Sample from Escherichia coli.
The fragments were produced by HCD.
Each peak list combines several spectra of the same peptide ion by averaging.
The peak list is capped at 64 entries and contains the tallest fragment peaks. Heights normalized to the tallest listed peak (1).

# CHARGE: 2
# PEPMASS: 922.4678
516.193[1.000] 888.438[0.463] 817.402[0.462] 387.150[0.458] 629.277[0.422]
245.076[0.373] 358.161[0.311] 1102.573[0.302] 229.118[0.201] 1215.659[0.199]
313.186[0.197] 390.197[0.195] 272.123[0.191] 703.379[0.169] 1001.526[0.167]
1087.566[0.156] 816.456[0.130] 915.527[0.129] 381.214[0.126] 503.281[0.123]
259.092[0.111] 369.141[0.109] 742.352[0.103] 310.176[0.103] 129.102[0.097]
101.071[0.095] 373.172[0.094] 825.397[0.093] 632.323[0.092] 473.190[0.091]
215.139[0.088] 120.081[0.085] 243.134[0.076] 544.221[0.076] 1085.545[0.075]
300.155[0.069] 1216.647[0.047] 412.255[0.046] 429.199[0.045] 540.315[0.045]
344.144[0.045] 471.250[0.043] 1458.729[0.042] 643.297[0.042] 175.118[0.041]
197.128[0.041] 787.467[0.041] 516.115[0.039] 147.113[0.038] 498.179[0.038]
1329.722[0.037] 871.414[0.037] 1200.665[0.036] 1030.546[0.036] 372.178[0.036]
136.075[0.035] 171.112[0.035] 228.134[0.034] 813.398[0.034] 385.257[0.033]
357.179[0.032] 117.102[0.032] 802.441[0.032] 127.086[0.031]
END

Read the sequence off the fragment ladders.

Precursor at m/z 922.4678 and 2+, hence neutral mass 1842.921 Da.

Take water plus a proton (19.018) as the start and read the y series from the C-terminus:
y1 147.113: +128.095 = K
y3 390.197: +243.084 = a gap that fits D + Q, or E + N, or G + W (order open)
y4 503.281: +113.084 = L/I
y5 632.323: +129.042 = E
y7 817.402: +185.079 = a gap that fits A + N, or G + Q (order open)
y8 888.438: +71.036 = A
y9 1001.526: +113.088 = L/I
y10 1102.573: +101.047 = T
y11 1215.659: +113.086 = L/I
Gap between the last y ion and the whole peptide (MH+): 628.27 = an open gap

b ladder, read from the N-terminal end, beginning with a proton (1.007):
b2 272.123: +271.116 = a gap that fits D + R (order open)
b3 387.150: +115.027 = D
b4 516.193: +129.043 = E
b5 629.277: +113.084 = L/I
b6 742.352: +113.075 = L/I

Reading, N- to C-terminus: [271.116]DELLTLA[185.079]EL[243.084]K (unresolved stretches are given as masses). Any L could be I.

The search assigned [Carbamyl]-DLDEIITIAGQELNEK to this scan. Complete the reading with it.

- [Carbamyl]-DL: calculated 271.117, observed 271.116
- GQ: calculated 185.080, observed 185.079
- NE: calculated 243.086, observed 243.084
Peptide mass: 1842.921 Da (calculated).

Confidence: 99%
Fragment ions:
  101.071 imm(Q)
  129.102 y1-H2O
  147.113 y1
  197.128 internal IT-H2O
  215.139 internal IT
  228.134 internal LN
  229.118 internal LD
  243.134 internal EI
  245.076 internal DE
  272.123 b2
  357.179 internal ELN
  358.161 internal LDE
  369.141 b3-H2O
  373.172 y3-NH3
  387.150 b3
  390.197 y3
  471.250 internal LDEI
  498.179 b4-H2O
  503.281 y4
  516.193 b4
  629.277 b5
  632.323 y5
  742.352 b6
  817.402 y7
  825.397 b7-H2O
  871.414 y8-NH3
  888.438 y8
  1001.526 y9
  1085.545 y10-NH3
  1102.573 y10
  1215.659 y11
  1216.647 y11 iso1